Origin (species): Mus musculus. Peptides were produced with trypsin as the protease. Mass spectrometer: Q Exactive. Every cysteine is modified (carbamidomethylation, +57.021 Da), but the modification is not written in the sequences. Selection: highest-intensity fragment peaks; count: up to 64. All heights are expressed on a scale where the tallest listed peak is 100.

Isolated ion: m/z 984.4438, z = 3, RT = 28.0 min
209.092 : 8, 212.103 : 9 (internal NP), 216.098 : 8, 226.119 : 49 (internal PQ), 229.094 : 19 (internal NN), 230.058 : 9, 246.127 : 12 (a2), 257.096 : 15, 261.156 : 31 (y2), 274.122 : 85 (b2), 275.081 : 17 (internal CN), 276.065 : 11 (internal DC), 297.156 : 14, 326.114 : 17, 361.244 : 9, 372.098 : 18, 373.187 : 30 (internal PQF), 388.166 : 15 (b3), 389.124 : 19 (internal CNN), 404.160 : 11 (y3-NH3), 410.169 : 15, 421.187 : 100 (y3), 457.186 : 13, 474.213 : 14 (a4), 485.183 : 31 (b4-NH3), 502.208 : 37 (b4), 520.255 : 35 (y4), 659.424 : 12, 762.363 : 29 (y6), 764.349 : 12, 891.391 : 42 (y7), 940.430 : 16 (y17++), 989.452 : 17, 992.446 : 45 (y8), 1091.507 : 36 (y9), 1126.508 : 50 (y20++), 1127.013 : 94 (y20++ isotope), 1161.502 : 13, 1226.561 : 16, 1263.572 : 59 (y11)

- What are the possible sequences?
  LCNNPTPQFGGKDCVGDVTENQVCNK (confidence 99%)